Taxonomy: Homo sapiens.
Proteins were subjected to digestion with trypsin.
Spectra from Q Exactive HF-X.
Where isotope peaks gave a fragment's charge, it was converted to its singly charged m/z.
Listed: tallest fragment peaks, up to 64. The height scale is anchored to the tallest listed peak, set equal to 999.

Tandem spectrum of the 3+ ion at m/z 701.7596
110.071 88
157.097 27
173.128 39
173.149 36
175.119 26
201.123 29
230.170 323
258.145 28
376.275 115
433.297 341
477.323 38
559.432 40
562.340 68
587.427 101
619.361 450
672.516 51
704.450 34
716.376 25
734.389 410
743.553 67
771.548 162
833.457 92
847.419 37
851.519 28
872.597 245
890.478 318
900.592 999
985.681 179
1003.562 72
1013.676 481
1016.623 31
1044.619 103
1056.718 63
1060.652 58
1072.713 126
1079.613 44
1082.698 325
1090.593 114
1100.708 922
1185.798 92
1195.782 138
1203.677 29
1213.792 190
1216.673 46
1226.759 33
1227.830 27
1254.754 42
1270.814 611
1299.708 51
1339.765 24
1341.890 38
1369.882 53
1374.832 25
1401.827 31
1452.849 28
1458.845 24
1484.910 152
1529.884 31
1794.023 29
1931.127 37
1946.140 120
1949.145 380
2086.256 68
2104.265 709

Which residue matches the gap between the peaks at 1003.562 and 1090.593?
The spacing of 87.031 matches serine (S), whose residue mass is 87.032.

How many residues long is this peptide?
14 amino acid residues.

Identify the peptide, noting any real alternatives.
[+229.1629]-K[+229.1629]LAEISLGVDGEGK[+229.1629]
Reliability: 99%

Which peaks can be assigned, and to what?
mz,ion
376.275,y1
433.297,y2
562.340,y3
619.361,y4
734.389,y5
833.457,y6
890.478,y7
1003.562,y8
1090.593,y9
1203.677,y10
587.427,b1
771.548,b3
900.592,b4
1013.676,b5
1100.708,b6
1213.792,b7
1270.814,b8
1369.882,b9
1484.910,b10
716.376,y5-H2O
1082.698,b6-H2O
1195.782,b7-H2O
559.432,a1
672.516,a2
743.553,a3
872.597,a4
985.681,a5
1072.713,a6
1185.798,a7
1341.890,a9
157.097,internal-GV
173.128,internal-IS-CO
201.123,internal-IS
258.145,internal-SLG
230.170,cleaved tag

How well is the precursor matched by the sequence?
A theoretical m/z of 701.7591 puts the error at +0.7 ppm.